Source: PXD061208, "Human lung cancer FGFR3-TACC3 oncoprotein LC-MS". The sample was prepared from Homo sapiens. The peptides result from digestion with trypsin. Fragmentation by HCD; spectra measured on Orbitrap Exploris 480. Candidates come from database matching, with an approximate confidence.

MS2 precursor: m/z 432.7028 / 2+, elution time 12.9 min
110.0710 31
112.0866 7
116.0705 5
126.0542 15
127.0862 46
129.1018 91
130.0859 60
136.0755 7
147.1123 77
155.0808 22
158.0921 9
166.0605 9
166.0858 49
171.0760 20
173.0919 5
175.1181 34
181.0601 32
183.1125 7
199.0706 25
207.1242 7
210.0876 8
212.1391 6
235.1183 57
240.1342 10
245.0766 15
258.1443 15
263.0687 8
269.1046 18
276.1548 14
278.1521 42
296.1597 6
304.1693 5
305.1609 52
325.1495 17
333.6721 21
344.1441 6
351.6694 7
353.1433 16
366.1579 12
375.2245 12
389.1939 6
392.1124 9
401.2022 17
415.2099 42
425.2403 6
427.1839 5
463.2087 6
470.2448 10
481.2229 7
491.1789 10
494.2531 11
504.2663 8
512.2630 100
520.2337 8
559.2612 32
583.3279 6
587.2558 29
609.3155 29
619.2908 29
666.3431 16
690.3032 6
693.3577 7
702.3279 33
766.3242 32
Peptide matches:
- (-18.01)-ESGPPHMK 75%
- something unlisted 25%
Observed mass: 863.391 Da
Matched peaks:
110.07  imm(H)
127.09  GP-28 internal
129.10  y1-18
130.09  y1-17
147.11  y1
155.08  GP internal
171.08  a2
181.06  b2-18
199.07  b2
207.12  PH-28 internal
235.12  PH internal
269.10  HM internal
278.15  y2
305.16  y5^2+
325.15  a4
333.67  y6^2+
353.14  b4
366.16  PHM internal
389.19  GPPH internal
415.21  y3
463.21  PPHM internal
494.25  y4-18
512.26  y4
559.26  a6
587.26  b6
609.32  y5
666.34  y6